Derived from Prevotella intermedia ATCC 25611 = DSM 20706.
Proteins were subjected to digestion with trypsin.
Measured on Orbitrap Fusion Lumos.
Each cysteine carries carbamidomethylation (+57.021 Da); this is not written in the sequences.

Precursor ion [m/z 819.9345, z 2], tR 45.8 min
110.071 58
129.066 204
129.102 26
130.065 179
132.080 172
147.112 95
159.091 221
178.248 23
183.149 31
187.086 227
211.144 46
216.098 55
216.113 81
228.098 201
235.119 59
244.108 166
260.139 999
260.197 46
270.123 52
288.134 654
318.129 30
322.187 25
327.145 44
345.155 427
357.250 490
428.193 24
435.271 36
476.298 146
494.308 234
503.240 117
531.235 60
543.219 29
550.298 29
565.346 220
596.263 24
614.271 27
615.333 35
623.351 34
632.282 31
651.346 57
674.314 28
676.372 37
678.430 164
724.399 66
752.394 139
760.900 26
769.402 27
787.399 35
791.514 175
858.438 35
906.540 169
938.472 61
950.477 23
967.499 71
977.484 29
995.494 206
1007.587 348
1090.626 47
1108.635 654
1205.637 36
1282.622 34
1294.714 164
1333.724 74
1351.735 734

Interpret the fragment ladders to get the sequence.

Taking the precursor at m/z 819.9345 with its charge of 2+, we get a neutral mass of 1637.854 Da.

y series, C-terminal residue first, counted from water plus a proton (19.018):
y1 147.112: +128.094 = K
y2 260.197: +113.085 = L/I
y3 357.250: +97.053 = P
y4 494.308: +137.058 = H
y5 565.346: +71.038 = A
y6 678.430: +113.084 = L/I
y7 791.514: +113.084 = L/I
y8 906.540: +115.026 = D
y9 1007.587: +101.047 = T
y10 1108.635: +101.048 = T
y11 1294.714: +186.079 = W
y12 1351.735: +57.021 = G
End of the y ladder to MH+: 287.13 = a gap that fits M + R, or T + W (order open)

b ions: N-terminus first, starting mass one proton (1.007):
b2 288.134: +287.127 = a gap that fits M + R, or T + W (order open)
b3 345.155: +57.021 = G
b4 531.235: +186.080 = W
b5 632.282: +101.047 = T
b(n) 1282.622: +650.340 = a stretch of undetermined residues
Last b -> MH+ - H2O (whole peptide): 338.23 = a stretch of undetermined residues

Reading, N- to C-terminus: <287.127>GWTTDLLAHPLK (unresolved stretches are given as masses). Each L may be isoleucine.

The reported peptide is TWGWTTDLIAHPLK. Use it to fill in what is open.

Gap 287.127 -> TW (287.127)
Calculated mass 1637.857 Da; observed 1637.854 Da.

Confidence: almost certain, 99%
Fragment annotation: Imm-H (110.071), y1-H2O (129.102), y1 (147.112), Imm-W (159.091), internal-PL-CO (183.149), internal-PL (211.144), internal-WG-CO (216.113), internal-HP (235.119), internal-WG (244.108), a2 (260.139), y2 (260.197), b2-H2O (270.123), b2 (288.134), internal-TTD (318.129), internal-IAH (322.187), b3-H2O (327.145), b3 (345.155), y3 (357.250), internal-LIAH (435.271), y4-H2O (476.298), y4 (494.308), a4 (503.240), b4 (531.235), y5 (565.346), b5-H2O (614.271), b5 (632.282), y12++ (676.372), y6 (678.430), y13-NH3++ (760.900), y7 (791.514), y8 (906.540), y9 (1007.587), y10-H2O (1090.626), y10 (1108.635), b11 (1282.622), y11 (1294.714), y12-H2O (1333.724), y12 (1351.735)